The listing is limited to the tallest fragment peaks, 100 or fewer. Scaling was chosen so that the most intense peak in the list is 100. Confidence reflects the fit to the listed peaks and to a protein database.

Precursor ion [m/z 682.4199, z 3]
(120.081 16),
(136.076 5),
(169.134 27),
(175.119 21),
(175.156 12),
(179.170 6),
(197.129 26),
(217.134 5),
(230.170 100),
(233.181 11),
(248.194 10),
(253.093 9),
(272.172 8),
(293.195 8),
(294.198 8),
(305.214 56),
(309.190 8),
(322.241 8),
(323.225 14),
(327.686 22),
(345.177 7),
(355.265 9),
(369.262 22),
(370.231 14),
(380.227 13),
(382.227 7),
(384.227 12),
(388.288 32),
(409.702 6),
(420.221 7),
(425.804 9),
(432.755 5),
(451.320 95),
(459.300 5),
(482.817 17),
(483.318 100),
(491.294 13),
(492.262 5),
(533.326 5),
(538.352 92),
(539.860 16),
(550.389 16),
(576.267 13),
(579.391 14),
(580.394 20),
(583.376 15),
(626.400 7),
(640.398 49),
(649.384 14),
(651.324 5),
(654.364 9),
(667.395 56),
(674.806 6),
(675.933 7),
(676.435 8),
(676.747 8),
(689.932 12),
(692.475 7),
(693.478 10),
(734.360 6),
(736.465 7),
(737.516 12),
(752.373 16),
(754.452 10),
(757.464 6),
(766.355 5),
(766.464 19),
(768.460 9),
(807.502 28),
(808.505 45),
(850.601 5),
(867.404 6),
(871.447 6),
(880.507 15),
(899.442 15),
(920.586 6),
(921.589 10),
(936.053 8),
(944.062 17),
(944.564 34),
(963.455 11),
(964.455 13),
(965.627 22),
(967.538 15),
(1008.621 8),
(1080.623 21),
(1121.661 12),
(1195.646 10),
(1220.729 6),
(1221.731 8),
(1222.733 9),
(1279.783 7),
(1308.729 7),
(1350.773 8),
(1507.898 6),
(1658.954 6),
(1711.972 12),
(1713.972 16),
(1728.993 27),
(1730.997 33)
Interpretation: (tmtpro)-K(tmtpro)LDLSNVQSK(tmtpro) picked at isotope +1
Reliability: 0.90
Alternative assignments: (tmtpro)-LK(tmtpro)IDSNPFAK(tmtpro) [0.10]
Modified residues: a TMTpro tag on the N-terminus, a TMTpro tag on K1 and a TMTpro tag on K10
Chemical formula: C72[13C]21H161N17[15N]6O26
Theoretical neutral mass: 2043.2510 Da
Intensity explained: 31%
Order not fixed by the main ion series: none
Marked peaks for the first candidate: y1+ (451.320), y2+ (538.352), b1+ (737.516), b1++ (369.262), b2+ (850.601), b2++ (425.804), b3+ (965.627), b3++ (483.318), b4++ (539.860), b5++ (583.376), b6+ (1279.783), b6++ (640.398), b7++ (689.932), y3-NH3+ (649.384), whole tag (305.214)

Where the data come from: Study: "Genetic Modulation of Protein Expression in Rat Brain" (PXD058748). The analysed material came from Rattus norvegicus. Recorded for this sample: material: whole brain. Protease: trypsin. Acquired on Orbitrap Fusion with HCD.